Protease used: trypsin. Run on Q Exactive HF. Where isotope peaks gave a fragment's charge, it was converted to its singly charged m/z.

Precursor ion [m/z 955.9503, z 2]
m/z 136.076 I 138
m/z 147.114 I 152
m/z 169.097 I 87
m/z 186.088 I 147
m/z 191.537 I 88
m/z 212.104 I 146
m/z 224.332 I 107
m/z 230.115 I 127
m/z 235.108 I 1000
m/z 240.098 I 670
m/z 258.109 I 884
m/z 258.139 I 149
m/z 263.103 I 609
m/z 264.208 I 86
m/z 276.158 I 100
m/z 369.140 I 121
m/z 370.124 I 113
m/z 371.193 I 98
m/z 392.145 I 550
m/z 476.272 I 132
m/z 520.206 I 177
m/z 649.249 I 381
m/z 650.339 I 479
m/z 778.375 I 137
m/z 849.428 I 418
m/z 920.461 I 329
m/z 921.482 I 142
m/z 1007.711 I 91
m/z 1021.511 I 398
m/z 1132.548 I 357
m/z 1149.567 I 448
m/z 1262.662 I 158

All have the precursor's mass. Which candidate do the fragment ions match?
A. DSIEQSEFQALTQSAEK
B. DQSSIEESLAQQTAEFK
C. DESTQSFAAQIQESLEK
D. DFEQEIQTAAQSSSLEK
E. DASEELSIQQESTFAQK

Answer: D
Matches among the b and y ions: 2 for A, 1 for B, 3 for C, 13 for D and 1 for E.

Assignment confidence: almost certain, 99%
Peak labels:
mz,ion
235.11,a2
258.11,internal EQ
240.10,internal EQ-H2O
263.10,b2
392.15,b3
650.34,y6
1149.57,y11
849.43,y8
1021.51,y10
649.25,b5
1132.55,y11-NH3
920.46,y9
520.21,b4
1262.66,y12
147.11,y1
212.10,internal QT-H2O
476.27,y4
230.12,internal QT
276.16,y2
371.19,internal QEI